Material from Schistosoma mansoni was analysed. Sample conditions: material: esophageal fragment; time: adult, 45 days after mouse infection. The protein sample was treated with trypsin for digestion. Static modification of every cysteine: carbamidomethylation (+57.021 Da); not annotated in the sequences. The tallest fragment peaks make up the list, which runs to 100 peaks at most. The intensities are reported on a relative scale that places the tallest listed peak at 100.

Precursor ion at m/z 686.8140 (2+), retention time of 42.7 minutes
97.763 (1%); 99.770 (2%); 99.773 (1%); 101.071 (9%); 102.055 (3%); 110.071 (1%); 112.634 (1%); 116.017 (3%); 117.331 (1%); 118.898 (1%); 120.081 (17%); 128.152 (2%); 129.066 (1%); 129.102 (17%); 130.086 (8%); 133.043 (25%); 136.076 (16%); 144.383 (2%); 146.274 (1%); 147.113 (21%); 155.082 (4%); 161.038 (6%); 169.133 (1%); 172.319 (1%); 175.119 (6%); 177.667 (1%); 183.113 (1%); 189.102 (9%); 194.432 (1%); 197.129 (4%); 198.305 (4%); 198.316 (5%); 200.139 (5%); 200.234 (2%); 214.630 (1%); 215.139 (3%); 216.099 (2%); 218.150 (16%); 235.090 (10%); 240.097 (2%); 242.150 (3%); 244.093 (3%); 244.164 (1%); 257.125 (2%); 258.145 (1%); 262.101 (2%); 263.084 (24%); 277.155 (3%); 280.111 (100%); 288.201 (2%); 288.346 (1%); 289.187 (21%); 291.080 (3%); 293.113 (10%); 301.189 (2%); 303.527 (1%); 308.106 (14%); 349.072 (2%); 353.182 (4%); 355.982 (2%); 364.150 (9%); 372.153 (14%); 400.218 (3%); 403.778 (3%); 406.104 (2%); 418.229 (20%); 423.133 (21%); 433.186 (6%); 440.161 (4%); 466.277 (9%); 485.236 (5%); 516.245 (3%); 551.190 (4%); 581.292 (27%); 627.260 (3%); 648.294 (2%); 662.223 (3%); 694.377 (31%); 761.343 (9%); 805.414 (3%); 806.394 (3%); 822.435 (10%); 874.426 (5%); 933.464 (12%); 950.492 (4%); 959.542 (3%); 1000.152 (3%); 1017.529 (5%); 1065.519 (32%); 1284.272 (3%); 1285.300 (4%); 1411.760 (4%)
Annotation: 147.113 y1 +K, 218.150 y2 +A, 289.187 y3 +A, 418.229 y4 +E, 581.292 y5 +Y, 694.377 y6 +L, 822.435 y7 +Q, 950.492 y8 +Q, 1065.519 y9 +D, 308.106 b2 +CF, 423.133 b3 +D, 551.190 b4 +Q, 129.102 y1-H2O, 130.086 y1-NH3, 200.139 y2-H2O, 400.218 y4-H2O, 805.414 y7-NH3, 933.464 y8-NH3, 662.223 b5-NH3, 133.043 a1, 280.111 a2, 216.099 internal DQ-CO, 242.150 internal QL, 244.093 internal DQ, 257.125 internal QQ, 277.155 internal LY, 293.113 internal YE, 364.150 internal YEA, 372.153 internal DQQ, 485.236 internal DQQL, 101.071 immonium Q, 102.055 immonium E, 120.081 immonium F, 136.076 immonium Y
Peptide call: CFDQQLYEAAK
Estimated probability: 99%
Chemical formula: C60H89N15O20S; Calculated monoisotopic mass: 1371.6129 Da; Error: +0.4 ppm; Organism: Schistosoma mansoni; Order not fixed by the main ion series: C1-F2